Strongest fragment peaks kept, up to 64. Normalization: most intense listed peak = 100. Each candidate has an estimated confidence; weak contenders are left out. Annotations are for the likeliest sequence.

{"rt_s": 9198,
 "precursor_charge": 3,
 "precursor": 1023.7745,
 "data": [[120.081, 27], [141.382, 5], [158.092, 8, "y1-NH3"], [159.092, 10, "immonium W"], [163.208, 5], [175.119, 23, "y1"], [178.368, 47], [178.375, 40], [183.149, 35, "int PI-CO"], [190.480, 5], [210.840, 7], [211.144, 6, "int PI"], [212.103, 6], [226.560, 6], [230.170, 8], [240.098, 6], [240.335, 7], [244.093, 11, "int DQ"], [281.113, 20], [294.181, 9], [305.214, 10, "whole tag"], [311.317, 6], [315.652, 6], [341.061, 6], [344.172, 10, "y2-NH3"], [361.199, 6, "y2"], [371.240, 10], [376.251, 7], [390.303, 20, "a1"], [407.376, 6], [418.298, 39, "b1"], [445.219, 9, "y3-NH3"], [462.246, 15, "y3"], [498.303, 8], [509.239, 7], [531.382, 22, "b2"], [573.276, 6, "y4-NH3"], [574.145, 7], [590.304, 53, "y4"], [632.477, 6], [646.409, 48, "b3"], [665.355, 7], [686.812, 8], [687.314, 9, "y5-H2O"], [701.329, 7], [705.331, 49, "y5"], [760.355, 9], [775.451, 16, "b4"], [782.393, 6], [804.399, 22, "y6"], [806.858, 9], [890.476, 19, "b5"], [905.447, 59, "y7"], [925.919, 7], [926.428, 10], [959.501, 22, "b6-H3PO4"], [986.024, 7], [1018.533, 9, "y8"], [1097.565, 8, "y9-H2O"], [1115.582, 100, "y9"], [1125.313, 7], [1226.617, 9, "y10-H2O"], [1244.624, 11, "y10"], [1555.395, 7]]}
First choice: (+304.21)-ILDEDS(+79.97)WS(+79.97)DGDQEPITVDQTWR (0.99)
Error: +0.1 ppm
Cleavages seen: 15 of 21
Protein: KAT8 regulatory NSL complex subunit 2 (Kansl2, Q8BQR4)
Protein positions: 142-163
Species: Mus musculus

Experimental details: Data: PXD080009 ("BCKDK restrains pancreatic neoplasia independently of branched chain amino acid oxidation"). Species: Mus musculus. Protease: trypsin. Fragment spectra were generated by HCD and measured on Orbitrap Fusion Lumos.